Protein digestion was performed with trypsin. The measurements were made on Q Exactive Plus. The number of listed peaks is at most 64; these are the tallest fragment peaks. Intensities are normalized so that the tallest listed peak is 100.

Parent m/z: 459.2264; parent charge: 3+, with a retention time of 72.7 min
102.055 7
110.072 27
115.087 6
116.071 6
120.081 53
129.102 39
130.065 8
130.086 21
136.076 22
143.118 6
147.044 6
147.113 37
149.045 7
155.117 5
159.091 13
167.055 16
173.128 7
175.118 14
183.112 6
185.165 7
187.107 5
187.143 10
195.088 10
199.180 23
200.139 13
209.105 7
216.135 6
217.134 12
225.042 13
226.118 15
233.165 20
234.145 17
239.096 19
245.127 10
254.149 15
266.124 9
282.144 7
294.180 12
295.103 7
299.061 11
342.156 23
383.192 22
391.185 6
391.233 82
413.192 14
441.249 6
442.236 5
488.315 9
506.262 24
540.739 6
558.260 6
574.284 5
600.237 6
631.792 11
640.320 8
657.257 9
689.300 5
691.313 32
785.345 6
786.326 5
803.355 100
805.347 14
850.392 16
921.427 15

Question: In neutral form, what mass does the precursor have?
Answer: Using (m/z − 1.00728) × 3, the mass is 1374.657 Da.

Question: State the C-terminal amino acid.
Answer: Lysine, symbol K.

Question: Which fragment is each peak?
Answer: {"immonium F": 120.08, "y1-H2O": 129.10, "y1": 147.11, "immonium H": 110.07, "internal FGH": 342.16, "y1-NH3": 130.09, "a2": 233.17, "y2": 234.15, "y7": 850.39, "y8": 921.43, "internal FGHA": 413.19, "y11^2": 631.79, "internal GHA": 266.12, "immonium E": 102.06, "y4-H2O": 441.25, "y2-H2O": 216.14, "y10^2": 558.26, "y5": 574.28}

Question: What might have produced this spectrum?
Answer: IFGHAFEDPQSK, probability 99%